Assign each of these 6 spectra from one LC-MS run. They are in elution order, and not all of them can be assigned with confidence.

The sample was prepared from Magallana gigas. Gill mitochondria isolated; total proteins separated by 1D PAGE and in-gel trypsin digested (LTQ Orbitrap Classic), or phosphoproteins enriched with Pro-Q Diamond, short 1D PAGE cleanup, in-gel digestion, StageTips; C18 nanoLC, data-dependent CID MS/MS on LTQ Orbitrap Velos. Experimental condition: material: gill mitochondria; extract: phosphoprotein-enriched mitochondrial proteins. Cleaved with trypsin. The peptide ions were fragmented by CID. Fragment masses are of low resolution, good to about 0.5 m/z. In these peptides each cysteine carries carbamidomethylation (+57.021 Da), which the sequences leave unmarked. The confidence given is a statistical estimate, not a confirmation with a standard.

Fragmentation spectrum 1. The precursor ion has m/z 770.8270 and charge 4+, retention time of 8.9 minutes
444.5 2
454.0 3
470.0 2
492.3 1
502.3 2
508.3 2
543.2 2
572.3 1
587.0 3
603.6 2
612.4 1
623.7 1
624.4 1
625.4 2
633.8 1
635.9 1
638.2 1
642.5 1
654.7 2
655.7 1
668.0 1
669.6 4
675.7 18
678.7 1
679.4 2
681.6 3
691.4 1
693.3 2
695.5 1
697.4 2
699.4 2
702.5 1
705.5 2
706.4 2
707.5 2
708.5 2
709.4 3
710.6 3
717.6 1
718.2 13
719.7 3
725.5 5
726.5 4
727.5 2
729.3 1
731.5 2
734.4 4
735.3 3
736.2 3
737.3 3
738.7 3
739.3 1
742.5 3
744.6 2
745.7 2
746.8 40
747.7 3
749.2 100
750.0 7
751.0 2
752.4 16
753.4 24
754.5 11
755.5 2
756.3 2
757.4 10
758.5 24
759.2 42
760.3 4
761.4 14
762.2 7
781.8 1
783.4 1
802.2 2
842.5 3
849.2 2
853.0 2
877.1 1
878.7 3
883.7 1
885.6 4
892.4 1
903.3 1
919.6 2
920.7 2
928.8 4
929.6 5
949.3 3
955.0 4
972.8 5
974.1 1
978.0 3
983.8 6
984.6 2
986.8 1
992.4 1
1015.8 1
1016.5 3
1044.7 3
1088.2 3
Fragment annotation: no ion series assigned
Sequences that fit: not identified

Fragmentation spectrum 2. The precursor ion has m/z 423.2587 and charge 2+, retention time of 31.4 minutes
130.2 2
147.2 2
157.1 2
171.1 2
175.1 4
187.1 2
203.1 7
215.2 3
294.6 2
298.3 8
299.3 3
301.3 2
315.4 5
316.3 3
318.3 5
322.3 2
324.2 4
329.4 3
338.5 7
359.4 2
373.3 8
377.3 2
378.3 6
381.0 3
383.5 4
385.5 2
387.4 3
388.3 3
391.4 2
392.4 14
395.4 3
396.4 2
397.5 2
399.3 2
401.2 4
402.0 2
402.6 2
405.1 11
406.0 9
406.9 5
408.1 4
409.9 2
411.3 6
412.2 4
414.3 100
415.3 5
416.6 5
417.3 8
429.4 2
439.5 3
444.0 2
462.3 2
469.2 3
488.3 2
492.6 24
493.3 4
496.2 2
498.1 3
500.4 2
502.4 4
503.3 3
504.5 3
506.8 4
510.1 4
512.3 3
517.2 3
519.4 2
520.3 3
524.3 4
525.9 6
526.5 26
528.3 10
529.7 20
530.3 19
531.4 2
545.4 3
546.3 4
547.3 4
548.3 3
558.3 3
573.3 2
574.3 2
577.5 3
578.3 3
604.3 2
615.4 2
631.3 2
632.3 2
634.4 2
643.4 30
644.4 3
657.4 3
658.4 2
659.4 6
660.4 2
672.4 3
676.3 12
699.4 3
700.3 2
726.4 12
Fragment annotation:
y3: 318.3
y4: 417.3
y5: 530.3
y6: 643.4
b2: 203.1
b5: 528.3
b7: 699.4
y7-H2O: 726.4
b3-H2O: 298.3
b4-H2O: 411.3
a2: 175.1
p-H2O++: 414.3
y5 iso1: 531.4
y6 iso1: 644.4
Sequences that fit:
1. TTILVGNK (likely, 75%)

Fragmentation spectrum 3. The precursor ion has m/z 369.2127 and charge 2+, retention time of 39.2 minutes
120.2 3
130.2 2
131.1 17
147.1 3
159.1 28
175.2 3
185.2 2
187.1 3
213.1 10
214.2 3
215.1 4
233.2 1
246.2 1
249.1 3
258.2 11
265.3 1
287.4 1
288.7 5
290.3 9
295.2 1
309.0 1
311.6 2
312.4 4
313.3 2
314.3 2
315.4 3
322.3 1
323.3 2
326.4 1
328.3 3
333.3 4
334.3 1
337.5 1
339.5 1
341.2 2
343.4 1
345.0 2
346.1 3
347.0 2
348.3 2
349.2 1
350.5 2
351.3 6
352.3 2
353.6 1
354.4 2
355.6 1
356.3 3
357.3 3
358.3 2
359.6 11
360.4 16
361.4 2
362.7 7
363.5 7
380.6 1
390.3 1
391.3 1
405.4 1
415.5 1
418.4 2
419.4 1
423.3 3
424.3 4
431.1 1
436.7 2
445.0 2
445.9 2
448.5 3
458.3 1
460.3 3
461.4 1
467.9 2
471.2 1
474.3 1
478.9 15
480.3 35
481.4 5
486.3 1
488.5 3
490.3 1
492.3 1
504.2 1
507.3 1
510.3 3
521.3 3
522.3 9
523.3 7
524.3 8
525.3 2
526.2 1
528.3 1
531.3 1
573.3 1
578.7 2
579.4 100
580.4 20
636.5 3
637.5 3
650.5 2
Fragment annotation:
y1: 147.1
y4: 480.3
y5: 579.4
y5++: 290.3
b2: 159.1
b3: 258.2
b4: 357.3
a2: 131.1
p-H2O++: 360.4
Imm-F: 120.2
y4 iso1: 481.4
y5 iso1: 580.4
Sequences that fit:
1. SAVVSFK (possible, 55%)

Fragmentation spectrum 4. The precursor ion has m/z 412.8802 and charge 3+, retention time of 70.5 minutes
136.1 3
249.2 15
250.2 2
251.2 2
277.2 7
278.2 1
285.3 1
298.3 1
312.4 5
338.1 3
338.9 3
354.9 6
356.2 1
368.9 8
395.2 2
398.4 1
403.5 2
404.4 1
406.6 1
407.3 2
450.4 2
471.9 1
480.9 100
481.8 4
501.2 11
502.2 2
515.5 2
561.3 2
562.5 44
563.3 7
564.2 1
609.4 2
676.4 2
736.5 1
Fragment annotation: no ion series assigned
Sequences that fit: unidentified

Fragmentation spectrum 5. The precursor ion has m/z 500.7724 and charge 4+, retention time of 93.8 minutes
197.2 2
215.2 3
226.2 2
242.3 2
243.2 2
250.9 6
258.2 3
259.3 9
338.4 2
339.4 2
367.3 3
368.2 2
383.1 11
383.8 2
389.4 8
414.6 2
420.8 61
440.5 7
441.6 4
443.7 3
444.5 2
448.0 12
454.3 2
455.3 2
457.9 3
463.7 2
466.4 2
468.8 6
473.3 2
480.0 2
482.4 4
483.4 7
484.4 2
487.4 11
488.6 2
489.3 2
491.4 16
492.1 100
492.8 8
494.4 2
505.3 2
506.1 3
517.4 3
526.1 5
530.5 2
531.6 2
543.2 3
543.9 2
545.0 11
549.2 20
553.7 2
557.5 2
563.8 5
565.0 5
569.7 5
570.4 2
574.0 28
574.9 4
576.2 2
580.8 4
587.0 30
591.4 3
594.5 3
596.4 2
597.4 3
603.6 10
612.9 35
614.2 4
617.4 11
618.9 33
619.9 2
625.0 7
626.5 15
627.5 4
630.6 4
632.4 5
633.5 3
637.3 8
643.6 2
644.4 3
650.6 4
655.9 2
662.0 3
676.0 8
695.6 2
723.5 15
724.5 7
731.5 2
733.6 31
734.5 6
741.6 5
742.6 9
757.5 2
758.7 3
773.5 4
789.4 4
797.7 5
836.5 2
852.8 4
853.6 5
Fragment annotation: no ion series assigned
Sequences that fit: not identified

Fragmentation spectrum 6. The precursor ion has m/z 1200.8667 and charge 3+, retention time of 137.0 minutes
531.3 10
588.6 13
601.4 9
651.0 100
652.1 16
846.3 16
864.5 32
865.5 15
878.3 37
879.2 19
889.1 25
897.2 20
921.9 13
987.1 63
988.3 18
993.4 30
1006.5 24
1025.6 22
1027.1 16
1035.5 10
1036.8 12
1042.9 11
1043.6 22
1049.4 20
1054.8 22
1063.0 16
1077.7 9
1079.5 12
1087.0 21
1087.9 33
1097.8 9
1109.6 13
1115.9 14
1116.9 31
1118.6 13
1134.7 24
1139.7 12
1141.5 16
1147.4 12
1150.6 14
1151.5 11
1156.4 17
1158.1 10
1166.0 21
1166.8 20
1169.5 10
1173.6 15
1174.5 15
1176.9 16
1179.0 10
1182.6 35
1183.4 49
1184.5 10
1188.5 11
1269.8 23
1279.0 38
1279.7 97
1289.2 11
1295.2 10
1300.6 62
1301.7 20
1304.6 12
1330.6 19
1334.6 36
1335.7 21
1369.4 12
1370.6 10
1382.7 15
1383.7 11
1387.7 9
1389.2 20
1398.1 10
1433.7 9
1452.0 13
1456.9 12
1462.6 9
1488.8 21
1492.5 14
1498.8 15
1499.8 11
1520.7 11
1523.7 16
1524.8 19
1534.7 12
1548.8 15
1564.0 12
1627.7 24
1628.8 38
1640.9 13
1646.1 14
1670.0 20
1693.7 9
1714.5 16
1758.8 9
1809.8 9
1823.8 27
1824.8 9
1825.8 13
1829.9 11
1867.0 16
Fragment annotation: no ion series assigned
Sequences that fit: not identified